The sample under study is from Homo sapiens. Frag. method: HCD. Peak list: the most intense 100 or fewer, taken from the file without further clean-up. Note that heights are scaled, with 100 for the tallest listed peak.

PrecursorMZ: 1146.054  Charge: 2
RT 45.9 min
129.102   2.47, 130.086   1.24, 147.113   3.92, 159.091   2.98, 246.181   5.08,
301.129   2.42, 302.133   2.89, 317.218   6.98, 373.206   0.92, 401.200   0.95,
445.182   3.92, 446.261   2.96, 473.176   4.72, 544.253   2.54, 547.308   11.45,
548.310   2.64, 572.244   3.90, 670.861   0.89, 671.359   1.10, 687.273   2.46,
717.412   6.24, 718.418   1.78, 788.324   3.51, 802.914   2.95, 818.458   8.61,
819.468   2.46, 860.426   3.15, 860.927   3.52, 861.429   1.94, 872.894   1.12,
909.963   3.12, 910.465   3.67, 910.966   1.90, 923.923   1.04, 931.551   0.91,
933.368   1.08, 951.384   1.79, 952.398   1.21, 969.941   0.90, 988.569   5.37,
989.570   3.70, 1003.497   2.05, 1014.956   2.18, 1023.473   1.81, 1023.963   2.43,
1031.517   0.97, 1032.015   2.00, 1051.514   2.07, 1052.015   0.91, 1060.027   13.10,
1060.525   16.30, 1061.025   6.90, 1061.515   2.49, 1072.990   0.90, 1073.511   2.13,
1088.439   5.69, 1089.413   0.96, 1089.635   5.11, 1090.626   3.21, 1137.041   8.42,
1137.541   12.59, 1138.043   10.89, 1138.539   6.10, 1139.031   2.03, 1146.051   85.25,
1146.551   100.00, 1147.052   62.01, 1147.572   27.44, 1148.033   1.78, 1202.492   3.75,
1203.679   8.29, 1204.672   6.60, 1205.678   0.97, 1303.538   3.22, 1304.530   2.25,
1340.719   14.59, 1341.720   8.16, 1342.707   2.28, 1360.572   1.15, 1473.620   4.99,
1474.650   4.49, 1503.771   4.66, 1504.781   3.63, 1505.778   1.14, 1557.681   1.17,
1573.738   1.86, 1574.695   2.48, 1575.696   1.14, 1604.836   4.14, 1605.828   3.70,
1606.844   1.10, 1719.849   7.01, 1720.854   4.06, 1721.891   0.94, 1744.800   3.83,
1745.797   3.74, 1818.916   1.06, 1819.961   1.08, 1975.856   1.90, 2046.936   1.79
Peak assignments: 147.113: y1; 246.181: y2; 317.218: y3; 446.261: y4; 547.308: y5; 717.412: y7; 818.458: y8; 931.551: y9; 988.569: y10; 1089.635: y11; 1203.679: y12; 1340.719: y13; 670.861: y13^2; 1503.771: y14; 1604.836: y15; 802.914: y15^2; 1719.849: y16; 860.426: y16^2; 1818.916: y17; 909.963: y17^2; 1031.517: y19^2; 1060.027: y20^2; 473.176: b5; 572.244: b6; 687.273: b7; 788.324: b8; 951.384: b9; 1088.439: b10; 1202.492: b11; 1303.538: b12; 1360.572: b13; 1473.620: b14; 1574.695: b15; 1744.800: b17; 872.894: b17^2; 1023.473: b20^2; 1072.990: b21^2; 129.102: y1-H2O; 130.086: y1-NH3; 1051.514: y20-NH3^2; 933.368: b9-H2O; 1557.681: b15-NH3; 1014.956: b20-NH3^2; 445.182: a5; 544.253: a6; 1137.041: parent-H2O^2; 1146.051: parent^2; 301.129: internal YH; 302.133: internal TEA; 373.206: internal TGIT; 401.200: internal GITE; 159.091: imm(W); 548.310: y5 13C; 671.359: y13^2 13C; 718.418: y7 13C; 819.468: y8 13C; 860.927: y16^2 13C; 861.429: y16^2 13C2; 910.465: y17^2 13C; 910.966: y17^2 13C2; 989.570: y10 13C; 1032.015: y19^2 13C; 1052.015: y20-NH3^2 13C; 1060.525: y20^2 13C; 1061.025: y20^2 13C2; 1137.541: parent-H2O^2 13C; 1138.043: parent-H2O^2 13C2; 1138.539: parent-H2O^2 13C3; 1146.551: parent^2 13C; 1147.052: parent^2 13C2; 1204.672: y12 13C; 1205.678: y12 13C2; 1341.720: y13 13C; 1504.781: y14 13C; 1505.778: y14 13C2; 1575.696: b15 13C; 1605.828: y15 13C; 1606.844: y15 13C2; 1720.854: y16 13C; 1745.797: b17 13C
Candidates, best first:
1) GDGGWVDTYHNTGITGITEAVK 0.99
Cleavages seen: 18 of 21; Protein match: Ubiquitin-like-conjugating enzyme ATG3 (ATG3, Q9NT62); Location: 103-124; Measured neutral mass: 2290.093 Da; Residues the ladder does not order: G1-D2, G4-W5, G16-I17